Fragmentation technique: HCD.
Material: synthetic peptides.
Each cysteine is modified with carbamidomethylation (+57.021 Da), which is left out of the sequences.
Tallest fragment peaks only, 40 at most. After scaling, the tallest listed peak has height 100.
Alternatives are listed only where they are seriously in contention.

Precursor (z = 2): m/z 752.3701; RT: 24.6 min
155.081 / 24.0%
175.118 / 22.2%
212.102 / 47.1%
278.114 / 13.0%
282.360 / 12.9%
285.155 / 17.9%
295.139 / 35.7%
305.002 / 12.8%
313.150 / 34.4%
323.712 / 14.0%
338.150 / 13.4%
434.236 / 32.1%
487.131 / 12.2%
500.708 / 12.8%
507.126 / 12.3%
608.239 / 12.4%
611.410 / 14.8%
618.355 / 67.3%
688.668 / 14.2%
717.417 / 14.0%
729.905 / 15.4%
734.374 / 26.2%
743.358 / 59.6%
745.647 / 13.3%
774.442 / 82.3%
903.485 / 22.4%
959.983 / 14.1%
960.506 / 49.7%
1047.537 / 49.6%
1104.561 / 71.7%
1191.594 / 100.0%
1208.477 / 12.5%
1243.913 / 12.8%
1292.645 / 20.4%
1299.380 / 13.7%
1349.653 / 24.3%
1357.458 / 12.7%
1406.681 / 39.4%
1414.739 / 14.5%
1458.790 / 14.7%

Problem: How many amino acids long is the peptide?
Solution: Number of residues: 17.

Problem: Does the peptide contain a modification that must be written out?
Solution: No, nothing to report.

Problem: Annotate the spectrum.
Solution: y1 175.118 | y4 434.236 | y6 618.355 | y7 717.417 | y8 774.442 | y9 903.485 | y10 960.506 | y11 1047.537 | y12 1104.561 | y13 1191.594 | y14 1292.645 | y15 1349.653 | y16 1406.681 | b2 155.081 | b3 212.102 | b4 313.150 | b4-H2O 295.139 | a4 285.155 | prec-H2O++ 743.358

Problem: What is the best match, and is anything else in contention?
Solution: PGGTSGSGEGVALGTTR (firm, 99%)

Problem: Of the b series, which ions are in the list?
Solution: b2, b3 and b4.

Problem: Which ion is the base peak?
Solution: The ion at m/z 1191.594 is y13, corresponding to the last 13 residues (SGSGEGVALGTTR), charge 1+.

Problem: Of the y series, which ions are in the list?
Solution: y1, y4, y6, y7, y8, y9, y10, y11, y12, y13, y14, y15 and y16.

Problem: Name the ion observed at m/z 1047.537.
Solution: m/z 1047.537 = y11; the last 11 residues (SGEGVALGTTR), charge 1+.